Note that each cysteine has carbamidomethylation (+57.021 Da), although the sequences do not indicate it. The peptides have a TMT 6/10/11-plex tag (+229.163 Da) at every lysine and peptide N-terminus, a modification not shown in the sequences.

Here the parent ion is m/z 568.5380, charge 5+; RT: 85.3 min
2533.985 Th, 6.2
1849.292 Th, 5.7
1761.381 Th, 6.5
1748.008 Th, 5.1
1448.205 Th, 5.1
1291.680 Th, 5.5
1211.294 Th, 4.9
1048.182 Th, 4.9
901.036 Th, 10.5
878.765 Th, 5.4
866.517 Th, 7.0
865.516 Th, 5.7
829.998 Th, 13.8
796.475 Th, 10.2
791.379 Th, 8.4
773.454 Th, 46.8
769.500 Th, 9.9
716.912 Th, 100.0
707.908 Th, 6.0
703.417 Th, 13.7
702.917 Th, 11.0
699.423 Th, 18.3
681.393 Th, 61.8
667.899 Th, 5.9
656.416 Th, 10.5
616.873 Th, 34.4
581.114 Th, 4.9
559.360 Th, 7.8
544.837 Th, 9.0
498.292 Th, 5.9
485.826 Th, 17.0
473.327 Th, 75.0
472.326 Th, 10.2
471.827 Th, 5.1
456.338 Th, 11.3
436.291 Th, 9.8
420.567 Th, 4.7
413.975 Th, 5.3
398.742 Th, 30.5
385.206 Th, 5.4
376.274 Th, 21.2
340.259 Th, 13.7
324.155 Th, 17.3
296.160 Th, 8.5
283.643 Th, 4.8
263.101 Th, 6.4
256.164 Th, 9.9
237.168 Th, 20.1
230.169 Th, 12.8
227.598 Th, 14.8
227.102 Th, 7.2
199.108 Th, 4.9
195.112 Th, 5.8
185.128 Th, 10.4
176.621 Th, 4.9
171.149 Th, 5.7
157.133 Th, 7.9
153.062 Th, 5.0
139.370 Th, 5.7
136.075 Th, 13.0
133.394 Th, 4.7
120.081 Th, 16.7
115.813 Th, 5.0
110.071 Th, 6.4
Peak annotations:
376.274	y1 +K
473.327	y2 +P
237.168	y2++
699.423	y4 +PE
796.475	y5 +P
398.742	y5++
436.291	b4++
485.826	b5++ +V
559.360	b6++ +F
616.873	b7++ +D
681.393	b8++ +E
716.912	b9++ +A
773.454	b10++ +I
829.998	b11++ +L
865.516	b12++ +A
901.036	b13++ +A
707.908	b9-H2O++
157.133	int(AI-CO)
185.128	int(AI)
195.112	int(PP)
199.108	int(EP-CO)
227.102	int(EP)
256.164	int(LAA)
263.101	int(FD)
324.155	int(EPP)
385.206	int(AALE)
120.081	imm F
230.169	intact tag
Assignment: GLKNVFDEAILAALEPPEPK
Confidence: secure, 99%
Mods: only the fixed ones
Formula: C123[13C]12H219N26[15N]3O36
Share of listed intensity explained: 69%
Bond coverage: 14 of 19
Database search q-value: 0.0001
Protein's organism: Mus musculus
Observed mass: 2837.654 Da

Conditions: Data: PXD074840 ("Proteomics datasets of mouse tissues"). The analysed material came from Mus musculus. Conditions of this sample: strain: C57BL/6N; sex: male and female mixed in TMT set. The proteins were cleaved with trypsin. Acquisition details: instrument Orbitrap Exploris 240, fragmentation HCD.